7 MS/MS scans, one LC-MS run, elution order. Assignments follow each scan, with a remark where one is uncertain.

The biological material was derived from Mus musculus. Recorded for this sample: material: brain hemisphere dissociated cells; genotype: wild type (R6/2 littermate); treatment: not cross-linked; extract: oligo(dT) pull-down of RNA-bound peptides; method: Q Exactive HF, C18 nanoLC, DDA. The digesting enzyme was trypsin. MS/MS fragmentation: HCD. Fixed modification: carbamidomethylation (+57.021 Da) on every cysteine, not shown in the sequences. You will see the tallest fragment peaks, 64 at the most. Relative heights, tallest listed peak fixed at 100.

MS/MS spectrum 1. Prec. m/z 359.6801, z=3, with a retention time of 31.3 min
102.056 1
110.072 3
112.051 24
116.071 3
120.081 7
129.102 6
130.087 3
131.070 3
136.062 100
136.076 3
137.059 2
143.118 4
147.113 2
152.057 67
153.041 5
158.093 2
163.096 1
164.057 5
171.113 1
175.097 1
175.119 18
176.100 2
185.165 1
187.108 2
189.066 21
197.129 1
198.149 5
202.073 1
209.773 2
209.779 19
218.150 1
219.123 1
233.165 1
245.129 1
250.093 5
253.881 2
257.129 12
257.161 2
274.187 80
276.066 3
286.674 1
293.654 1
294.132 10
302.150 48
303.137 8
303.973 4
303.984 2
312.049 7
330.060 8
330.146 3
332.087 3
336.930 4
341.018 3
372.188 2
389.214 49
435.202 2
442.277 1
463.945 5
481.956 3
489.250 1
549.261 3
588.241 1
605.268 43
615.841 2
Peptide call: no peptide assigned

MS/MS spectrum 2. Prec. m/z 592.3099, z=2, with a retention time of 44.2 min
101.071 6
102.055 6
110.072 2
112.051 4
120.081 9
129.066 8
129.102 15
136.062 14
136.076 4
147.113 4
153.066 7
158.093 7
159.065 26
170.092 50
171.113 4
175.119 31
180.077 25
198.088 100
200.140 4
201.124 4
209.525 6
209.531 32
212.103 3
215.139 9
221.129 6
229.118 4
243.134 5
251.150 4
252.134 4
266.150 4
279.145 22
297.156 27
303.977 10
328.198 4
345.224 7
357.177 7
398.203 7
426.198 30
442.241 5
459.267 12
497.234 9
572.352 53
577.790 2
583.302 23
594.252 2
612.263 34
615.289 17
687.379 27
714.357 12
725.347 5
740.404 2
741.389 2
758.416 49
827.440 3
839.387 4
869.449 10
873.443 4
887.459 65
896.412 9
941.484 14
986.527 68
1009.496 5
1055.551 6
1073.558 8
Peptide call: LENLVYYNR (likely)
Peak annotations:
y1: 175.12
precursor-H2O²⁺: 583.30
y4: 615.29
y7: 941.48
y5: 714.36
a2: 215.14
y1-NH3: 158.09
b3: 357.18
Imm-E: 102.06
b2: 243.13
b8: 1009.50
Imm-Y: 136.08
y6: 827.44

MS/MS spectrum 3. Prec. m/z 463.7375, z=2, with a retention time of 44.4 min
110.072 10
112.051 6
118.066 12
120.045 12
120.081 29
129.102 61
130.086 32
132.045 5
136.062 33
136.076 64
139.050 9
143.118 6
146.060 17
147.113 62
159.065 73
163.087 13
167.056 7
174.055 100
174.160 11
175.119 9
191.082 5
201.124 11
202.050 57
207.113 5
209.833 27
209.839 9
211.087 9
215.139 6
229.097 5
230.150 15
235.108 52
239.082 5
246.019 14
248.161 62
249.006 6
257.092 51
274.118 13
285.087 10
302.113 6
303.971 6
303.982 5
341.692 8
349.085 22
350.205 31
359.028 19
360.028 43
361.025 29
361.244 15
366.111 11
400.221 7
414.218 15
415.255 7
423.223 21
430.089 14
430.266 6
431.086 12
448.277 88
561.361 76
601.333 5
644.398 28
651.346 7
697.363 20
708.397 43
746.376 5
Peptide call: unidentified

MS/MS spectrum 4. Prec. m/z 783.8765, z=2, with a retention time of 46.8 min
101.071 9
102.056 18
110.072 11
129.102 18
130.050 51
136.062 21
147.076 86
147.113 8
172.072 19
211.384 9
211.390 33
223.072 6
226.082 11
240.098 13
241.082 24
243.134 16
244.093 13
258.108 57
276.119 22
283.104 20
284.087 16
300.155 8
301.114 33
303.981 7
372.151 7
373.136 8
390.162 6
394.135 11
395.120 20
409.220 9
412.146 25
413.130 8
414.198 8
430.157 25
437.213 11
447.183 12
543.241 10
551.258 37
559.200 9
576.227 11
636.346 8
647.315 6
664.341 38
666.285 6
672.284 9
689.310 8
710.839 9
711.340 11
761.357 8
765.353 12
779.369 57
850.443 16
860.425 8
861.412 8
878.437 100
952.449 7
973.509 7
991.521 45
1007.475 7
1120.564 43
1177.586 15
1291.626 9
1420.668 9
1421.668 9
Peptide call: no peptide assigned

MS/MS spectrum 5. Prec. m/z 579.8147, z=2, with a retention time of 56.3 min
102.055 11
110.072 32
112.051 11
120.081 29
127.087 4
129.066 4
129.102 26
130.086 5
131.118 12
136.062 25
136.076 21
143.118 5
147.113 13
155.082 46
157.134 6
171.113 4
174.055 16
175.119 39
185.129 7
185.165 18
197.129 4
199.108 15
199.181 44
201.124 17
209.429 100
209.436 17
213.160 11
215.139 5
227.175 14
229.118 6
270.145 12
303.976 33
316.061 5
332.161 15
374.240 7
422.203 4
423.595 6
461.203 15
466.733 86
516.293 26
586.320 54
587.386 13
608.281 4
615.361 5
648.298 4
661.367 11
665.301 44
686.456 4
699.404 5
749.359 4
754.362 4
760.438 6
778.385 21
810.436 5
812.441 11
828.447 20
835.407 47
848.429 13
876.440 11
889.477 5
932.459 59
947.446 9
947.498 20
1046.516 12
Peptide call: IIPGIGNFGDR (very likely)
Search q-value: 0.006
Peak annotations:
y9²⁺: 466.73
y9: 932.46
y8: 835.41
y6: 665.30
a2: 199.18
y1: 175.12
Imm-F: 120.08
y7: 778.39
b2: 227.18
y5: 608.28

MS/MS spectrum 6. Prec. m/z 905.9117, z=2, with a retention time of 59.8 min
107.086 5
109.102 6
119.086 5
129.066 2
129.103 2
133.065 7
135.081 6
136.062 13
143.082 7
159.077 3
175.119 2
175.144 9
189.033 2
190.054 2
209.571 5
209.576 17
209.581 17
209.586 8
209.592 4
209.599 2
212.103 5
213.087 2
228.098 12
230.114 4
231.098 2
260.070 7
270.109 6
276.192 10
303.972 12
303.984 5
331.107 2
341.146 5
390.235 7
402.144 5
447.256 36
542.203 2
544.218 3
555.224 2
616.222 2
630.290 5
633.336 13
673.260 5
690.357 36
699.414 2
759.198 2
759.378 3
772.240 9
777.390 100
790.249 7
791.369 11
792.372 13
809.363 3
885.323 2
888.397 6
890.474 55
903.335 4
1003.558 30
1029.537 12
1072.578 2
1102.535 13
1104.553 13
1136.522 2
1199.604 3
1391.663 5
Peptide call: no peptide assigned

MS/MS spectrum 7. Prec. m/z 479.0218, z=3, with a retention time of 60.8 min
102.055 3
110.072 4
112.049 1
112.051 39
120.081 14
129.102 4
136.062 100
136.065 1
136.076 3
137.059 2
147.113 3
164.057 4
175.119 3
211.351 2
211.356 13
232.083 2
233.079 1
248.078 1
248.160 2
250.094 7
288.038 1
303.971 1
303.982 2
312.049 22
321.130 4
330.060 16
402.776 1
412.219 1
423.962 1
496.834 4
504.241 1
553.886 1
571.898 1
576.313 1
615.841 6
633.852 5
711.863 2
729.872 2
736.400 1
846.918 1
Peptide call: unidentified